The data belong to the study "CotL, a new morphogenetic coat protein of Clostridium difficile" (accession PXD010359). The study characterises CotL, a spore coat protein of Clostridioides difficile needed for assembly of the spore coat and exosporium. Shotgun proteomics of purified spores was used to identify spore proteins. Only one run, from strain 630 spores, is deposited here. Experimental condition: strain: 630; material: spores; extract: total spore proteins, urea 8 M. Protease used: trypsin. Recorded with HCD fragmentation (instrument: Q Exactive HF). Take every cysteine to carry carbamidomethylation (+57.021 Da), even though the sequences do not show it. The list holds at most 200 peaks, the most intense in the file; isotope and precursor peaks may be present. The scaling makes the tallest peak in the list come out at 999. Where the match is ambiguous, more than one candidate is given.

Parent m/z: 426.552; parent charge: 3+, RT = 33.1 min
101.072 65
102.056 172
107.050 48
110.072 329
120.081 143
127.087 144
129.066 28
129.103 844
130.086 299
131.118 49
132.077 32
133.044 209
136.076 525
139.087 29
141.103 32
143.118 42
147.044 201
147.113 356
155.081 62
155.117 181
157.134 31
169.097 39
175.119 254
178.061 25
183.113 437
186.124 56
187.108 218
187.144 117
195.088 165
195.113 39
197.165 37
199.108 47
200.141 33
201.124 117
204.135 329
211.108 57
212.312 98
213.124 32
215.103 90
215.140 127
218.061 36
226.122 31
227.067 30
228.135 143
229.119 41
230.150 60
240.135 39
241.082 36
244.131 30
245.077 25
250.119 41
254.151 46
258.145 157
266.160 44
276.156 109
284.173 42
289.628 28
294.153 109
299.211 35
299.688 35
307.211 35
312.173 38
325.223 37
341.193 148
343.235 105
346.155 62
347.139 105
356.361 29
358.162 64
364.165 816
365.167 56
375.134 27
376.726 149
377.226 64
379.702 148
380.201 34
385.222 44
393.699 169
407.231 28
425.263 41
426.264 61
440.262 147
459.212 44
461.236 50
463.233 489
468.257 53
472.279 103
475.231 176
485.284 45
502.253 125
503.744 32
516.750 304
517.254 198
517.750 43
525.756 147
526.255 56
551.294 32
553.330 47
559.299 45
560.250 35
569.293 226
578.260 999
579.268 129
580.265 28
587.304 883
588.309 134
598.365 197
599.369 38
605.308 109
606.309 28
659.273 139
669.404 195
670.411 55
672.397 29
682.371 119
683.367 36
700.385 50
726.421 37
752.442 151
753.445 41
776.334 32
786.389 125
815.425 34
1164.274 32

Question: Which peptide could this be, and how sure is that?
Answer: {"KTIEDIDVCGK": 0.99}

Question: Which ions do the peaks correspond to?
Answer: y5+ (578.260), b5+ (587.304), y1-H2O+ (129.103), y3+ (364.165), y4+ (463.233), y1+ (147.113), y2+ (204.135), y1-NH3+ (130.086), b5-H2O+ (569.293), y2-NH3+ (187.108), imm. C(cam) (133.044), imm. E (102.056), b5+ iso1 (588.309), y5+ iso1 (579.268), b6-H2O+ (682.371), b5++ (294.153), y3-NH3+ (347.139), b3+ (343.235), b4+ (472.279), internal-IED (358.162), y3-H2O+ (346.155), b2+ (230.150), y2-H2O+ (186.124), y3+ iso1 (365.167), b6+ (700.385), y8-H2O++ (459.212), b3-H2O+ (325.223), y5-H2O+ (560.250), b7+ (815.425), b2-NH3+ (213.124), a6+ (672.397), internal-DVC (375.134)

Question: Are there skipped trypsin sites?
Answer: Number missed: 1, directly after K1.

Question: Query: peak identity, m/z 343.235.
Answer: m/z 343.235 is labelled b3+, which refers to the first 3 residues (KTI), charge 1+.

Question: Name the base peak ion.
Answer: Peak m/z 578.260 -> y5+: the last 5 residues (DVCGK), charge 1+.

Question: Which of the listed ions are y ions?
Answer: y1, y2, y3, y4 and y5.